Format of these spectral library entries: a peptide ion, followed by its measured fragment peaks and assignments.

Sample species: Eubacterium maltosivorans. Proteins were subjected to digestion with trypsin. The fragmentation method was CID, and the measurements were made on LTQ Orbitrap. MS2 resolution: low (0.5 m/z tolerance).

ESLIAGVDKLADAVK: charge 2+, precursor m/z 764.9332
(313.17 56)
(317.31 87)
(329.87 61) b3
(381.57 66)
(469.53 56)
(470.16 138)
(508.51 56)
(553.61 128)
(569.17 129)
(570.19 55)
(600.83 171)
(616.46 62)
(624.40 86)
(625.39 56)
(633.51 55)
(657.08 131) y13(2+)
(663.93 59)
(678.27 56)
(682.04 68)
(710.68 114)
(722.09 56)
(732.61 57)
(733.41 73)
(740.18 160)
(744.56 68)
(747.23 154)
(754.02 64)
(755.45 268)
(756.30 1000)
(770.41 92)
(782.66 123)
(783.50 61)
(784.87 303)
(796.69 451)
(804.04 149)
(814.99 238)
(816.75 59)
(823.66 93)
(842.65 87)
(845.97 62)
(853.16 890)
(859.25 230) y8
(872.86 75)
(877.78 76)
(886.11 62)
(902.48 254)
(903.33 114)
(913.91 63)
(936.70 55)
(938.51 193)
(940.08 107)
(941.67 82)
(958.72 68)
(1015.36 241) y10
(1016.86 70)
(1038.96 87)
(1054.17 65)
(1086.18 254)
(1086.83 405) y11
(1194.78 77)
(1199.18 79)
(1212.50 215) b12
(1213.35 95) b12 iso1
(1328.85 56)
Reliability: very strong

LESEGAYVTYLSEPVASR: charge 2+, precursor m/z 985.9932
(357.08 131)
(512.03 121)
(529.46 1000) y5
(658.29 254) y6
(745.42 573) y7
(746.32 253) y7 iso1
(811.25 161)
(816.39 200)
(821.63 142)
(831.20 97)
(833.31 181)
(852.02 104)
(858.44 296) y8
(859.63 101) y8 iso1
(865.13 138) y16(2+)
(880.97 99)
(893.75 221)
(902.66 93)
(909.39 123)
(933.50 127)
(949.42 197)
(950.60 222) b9
(961.25 98)
(965.88 94)
(967.66 148)
(968.72 444)
(969.63 125)
(974.67 204)
(977.49 163)
(988.51 223)
(995.30 121)
(1006.32 113)
(1007.71 151)
(1013.40 136)
(1021.63 224) y9
(1022.57 116) y9 iso1
(1036.22 172)
(1040.39 136)
(1075.80 102)
(1095.24 145)
(1114.06 177)
(1122.57 507) y10
(1123.59 259) y10 iso1
(1129.07 92)
(1143.68 101)
(1169.47 172)
(1182.91 129)
(1204.82 108)
(1221.74 203) y11
(1222.62 263)
(1226.46 684) b11
(1227.40 173) b11 iso1
(1230.44 100)
(1293.21 226)
(1294.13 252)
(1296.57 159)
(1313.14 293)
(1314.07 195)
(1385.33 328)
(1424.29 290)
(1442.30 634)
(1480.82 98)
(1639.83 108)
(1709.92 220) b16
Reliability: very strong